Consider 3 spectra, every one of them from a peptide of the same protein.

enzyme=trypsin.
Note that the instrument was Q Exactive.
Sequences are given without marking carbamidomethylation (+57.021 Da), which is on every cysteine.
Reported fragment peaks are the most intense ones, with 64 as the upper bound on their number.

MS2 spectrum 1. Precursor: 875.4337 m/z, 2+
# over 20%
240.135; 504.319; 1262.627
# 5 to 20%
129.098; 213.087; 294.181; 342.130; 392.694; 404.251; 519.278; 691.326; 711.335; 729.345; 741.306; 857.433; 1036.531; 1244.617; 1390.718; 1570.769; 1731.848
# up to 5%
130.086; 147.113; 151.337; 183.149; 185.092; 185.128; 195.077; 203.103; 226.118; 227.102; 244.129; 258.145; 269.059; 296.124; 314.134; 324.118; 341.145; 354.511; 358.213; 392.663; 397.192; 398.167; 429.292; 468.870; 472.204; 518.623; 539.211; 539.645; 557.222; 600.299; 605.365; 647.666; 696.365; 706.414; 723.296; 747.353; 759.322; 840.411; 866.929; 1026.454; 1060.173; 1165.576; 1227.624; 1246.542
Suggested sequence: ETEKPEGGSETTPLFK
Estimated confidence: 99%
Peak annotations:
130.086: y1-NH3
147.113: y1
203.103: a2
213.087: b2-H2O
227.102: PE internal
240.135: EK-H2O internal
258.145: EK internal
294.181: y2
341.145: PEGG internal
342.130: b3-H2O
358.213: PLF internal
504.319: y4
557.222: PEGGSE internal
605.365: y5
706.414: y6
1036.531: y10
1165.576: y11
1244.617: y12-H2O
1246.542: b12
1262.627: y12
1390.718: y13

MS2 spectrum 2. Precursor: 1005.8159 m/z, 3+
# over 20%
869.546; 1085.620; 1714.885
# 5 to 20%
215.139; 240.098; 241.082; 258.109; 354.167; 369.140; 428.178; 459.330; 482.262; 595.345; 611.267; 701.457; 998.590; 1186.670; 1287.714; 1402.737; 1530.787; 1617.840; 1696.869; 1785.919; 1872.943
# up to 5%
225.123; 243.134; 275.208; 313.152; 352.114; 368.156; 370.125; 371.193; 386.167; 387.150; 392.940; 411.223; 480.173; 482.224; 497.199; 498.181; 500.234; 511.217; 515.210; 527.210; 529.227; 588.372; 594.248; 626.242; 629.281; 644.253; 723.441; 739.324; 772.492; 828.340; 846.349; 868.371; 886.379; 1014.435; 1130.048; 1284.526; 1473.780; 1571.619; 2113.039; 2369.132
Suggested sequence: ELEQEQEQESAPSGADTTSEPALEAIKK
Estimated confidence: 99%
Peak annotations:
215.139: a2
225.123: b2-H2O
240.098: EQ-H2O internal
243.134: b2
258.109: EQ internal
275.208: y2
313.152: APSG internal
354.167: b3-H2O
368.156: QEQ-H2O internal
369.140: EQE-H2O internal
371.193: LEQ internal
386.167: QEQ internal
387.150: EQE internal
411.223: EPAL internal
428.178: PSGAD internal
459.330: y4
482.224: b4-H2O
482.262: PALEA internal
500.234: b4
515.210: EQEQ internal
529.227: PSGADT internal
588.372: y5
595.345: PALEAI internal
611.267: b5-H2O
629.281: b5
701.457: y6
739.324: b6-H2O
772.492: y7
868.371: b7-H2O
869.546: y8
886.379: b7
998.590: y9
1014.435: b8
1085.620: y10
1130.048: y22(2+)
1186.670: y11
1284.526: b11-NH3
1287.714: y12
1402.737: y13
1473.780: y14
1530.787: y15
1617.840: y16
1696.869: y17-H2O
1714.885: y17
1785.919: y18
1872.943: y19
2113.039: y21-NH3
2369.132: y23-H2O

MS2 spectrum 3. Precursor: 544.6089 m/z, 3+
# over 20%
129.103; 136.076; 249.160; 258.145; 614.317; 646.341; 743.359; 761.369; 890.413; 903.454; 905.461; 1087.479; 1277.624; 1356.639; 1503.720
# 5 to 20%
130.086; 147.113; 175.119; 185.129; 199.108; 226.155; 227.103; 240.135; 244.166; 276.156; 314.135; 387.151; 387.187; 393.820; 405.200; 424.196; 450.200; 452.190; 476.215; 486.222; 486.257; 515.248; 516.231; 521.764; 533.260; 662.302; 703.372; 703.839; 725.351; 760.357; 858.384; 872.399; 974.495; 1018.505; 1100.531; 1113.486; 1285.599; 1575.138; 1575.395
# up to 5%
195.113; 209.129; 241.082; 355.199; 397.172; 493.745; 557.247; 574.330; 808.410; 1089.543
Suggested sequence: KPESTAKEDIQEEK
Estimated confidence: 99%
Peak annotations:
129.103: y1-H2O
130.086: y1-NH3
147.113: y1
199.108: PE-CO internal
209.129: b2-NH3
226.155: b2
227.103: PE internal
258.145: y2-H2O
276.156: y2
314.135: PES internal
355.199: b3
387.151: QEE internal
387.187: y3-H2O
405.200: y3
486.222: EDIQ internal
486.257: KEDI internal
493.745: b9(2+)
515.248: y4-H2O
516.231: y4-NH3
533.260: y4
614.317: b6
646.341: y5
703.839: y12(2+)
743.359: b13(2+)
761.369: y6
872.399: y7-H2O
890.413: y7
1018.505: y8
1089.543: y9
1277.624: y11
1503.720: y13

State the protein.
Tetratricopeptide repeat protein (FUT82_13950, A0A0B7GUY7, Treponema phagedenis).

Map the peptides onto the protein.
ELEQEQEQESAPSGADTTSEPALEAIKK (55-82), KPESTAKEDIQEEK (134-147), ETEKPEGGSETTPLFK (400-415).

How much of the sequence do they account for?
covered=58; length=528 residues; coverage=11%